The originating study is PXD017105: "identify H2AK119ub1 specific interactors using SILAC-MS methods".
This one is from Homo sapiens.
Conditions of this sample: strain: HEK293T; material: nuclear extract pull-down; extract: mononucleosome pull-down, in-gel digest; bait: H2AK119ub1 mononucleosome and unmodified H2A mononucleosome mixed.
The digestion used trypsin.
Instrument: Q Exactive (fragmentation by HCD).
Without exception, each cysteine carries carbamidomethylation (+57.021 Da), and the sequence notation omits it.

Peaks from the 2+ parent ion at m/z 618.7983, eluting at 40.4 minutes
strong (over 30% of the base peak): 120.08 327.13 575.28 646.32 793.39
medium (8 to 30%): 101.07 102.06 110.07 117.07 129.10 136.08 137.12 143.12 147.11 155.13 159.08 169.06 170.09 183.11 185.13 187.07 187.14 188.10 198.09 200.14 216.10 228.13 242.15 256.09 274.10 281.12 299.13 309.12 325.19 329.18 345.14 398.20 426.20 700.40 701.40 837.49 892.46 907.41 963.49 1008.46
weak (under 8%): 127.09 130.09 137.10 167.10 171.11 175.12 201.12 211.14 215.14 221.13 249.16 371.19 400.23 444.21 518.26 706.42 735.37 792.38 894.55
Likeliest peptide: EGSAVFAGFEGR(+10) (high, 99%)
Elemental formula: C48[13C]6H79N11[15N]4O18 | Mass error: +0.8 ppm | Matched intensity: 53% | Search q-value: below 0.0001 | Protein's organism: Homo sapiens | Observed mass: 1235.582 Da
Matched peaks:
ion	m/z
a1	102.06
imm. F	120.08
AV-CO internal	143.12
a2	159.08
b2-H2O	169.06
AV internal	171.11
y1	185.13
b2	187.07
GSA-H2O internal	198.09
GSA internal	216.10
y2	242.15
b3-H2O	256.09
b3	274.10
b4-H2O	327.13
b4	345.14
y3	371.19
b5-H2O	426.20
b5	444.21
y4	518.26
y5	575.28
y6	646.32
y7	793.39
y8	892.46
y9	963.49